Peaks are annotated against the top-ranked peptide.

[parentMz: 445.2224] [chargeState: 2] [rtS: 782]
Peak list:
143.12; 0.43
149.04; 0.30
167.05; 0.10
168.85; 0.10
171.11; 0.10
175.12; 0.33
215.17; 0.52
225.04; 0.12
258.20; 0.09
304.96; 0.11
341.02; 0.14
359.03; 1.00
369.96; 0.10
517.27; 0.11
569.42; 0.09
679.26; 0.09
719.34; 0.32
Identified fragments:
y(1)+	175.12
y(5)+	517.27
y(7)+	719.34
b(2)+	171.11
a(2)+	143.12
Potential peptides:
#1 AVSDGDAVR (confidence 0.90)
Chemical formula: C35H60N12O15
Theoretical neutral mass: 888.4301 Da
Mass error: +0.2 ppm
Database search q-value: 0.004
Observed mass: 888.430 Da
Order taken from the database: A1-V2, S3-D4, G5-V8

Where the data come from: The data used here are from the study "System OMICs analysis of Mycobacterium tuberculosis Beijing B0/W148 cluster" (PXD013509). Sampled organism(s): Mycobacterium tuberculosis. Sample conditions: material: cells; medium: Middlebrook 7H9 with OADC; extract: whole-cell lysate, in-gel trypsin digest. Proteolysis: trypsin. The instrument in this experiment was Q Exactive.